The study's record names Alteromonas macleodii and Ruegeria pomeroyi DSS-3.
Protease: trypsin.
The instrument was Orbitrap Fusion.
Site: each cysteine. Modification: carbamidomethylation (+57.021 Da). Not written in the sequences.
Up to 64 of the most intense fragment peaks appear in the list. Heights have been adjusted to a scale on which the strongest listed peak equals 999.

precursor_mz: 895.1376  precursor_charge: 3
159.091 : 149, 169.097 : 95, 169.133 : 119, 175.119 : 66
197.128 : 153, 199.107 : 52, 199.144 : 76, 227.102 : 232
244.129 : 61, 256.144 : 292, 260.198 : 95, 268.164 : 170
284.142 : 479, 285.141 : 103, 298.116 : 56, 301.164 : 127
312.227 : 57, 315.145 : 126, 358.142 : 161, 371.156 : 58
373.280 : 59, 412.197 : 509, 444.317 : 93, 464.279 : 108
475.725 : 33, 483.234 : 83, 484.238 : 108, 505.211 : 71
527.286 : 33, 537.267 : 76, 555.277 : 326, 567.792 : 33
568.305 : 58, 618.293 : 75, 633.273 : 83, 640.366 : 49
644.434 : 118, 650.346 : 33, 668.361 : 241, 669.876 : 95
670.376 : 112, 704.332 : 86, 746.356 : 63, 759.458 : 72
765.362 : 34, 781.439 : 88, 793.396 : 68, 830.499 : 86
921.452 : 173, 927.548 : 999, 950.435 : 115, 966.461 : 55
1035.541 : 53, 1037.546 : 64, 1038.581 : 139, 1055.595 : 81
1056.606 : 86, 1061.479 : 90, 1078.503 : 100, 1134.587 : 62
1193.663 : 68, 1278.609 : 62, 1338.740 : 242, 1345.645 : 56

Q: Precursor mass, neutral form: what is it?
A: 2682.391 Da, found by subtracting 1.00728 from the m/z and multiplying the difference by 3.

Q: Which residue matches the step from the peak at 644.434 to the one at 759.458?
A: Gap: 115.024 | Match: aspartate (D) | Residue mass: 115.027

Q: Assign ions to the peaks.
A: 260.198 (y2 +IK), 373.280 (y3 +I), 444.317 (y4 +A), 644.434 (y6 +SL), 759.458 (y7 +D), 830.499 (y8 +A), 927.548 (y9 +P), 464.279 (y9 2+), 1055.595 (y10 +Q), 1338.740 (y12 +PW), 669.876 (y12 2+), 633.273 (b6), 746.356 (b7 +L), 1078.503 (b10 +FNA), 1345.645 (b13 +PVA), 1038.581 (y10-NH3), 1061.479 (b10-NH3), 268.164 (int. APV), 358.142 (int. PEM), 371.156 (int. PADS), 412.197 (int. PWQ), 483.234 (int. APWQ), 484.238 (int. PADSL), 505.211 (int. PEMF), 555.277 (int. PADSLA), 618.293 (int. PEMFL), 765.362 (int. PEMFLF), 159.091 (immonium W), 670.376 (y12 2+ 13C), 1056.606 (y10 13C)

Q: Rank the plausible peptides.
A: {"GAPEMFLFNAPVAPWQPADSLAIIK": "firm"}

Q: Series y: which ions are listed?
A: y2, y3, y4, y6, y7, y8, y9, y10 and y12.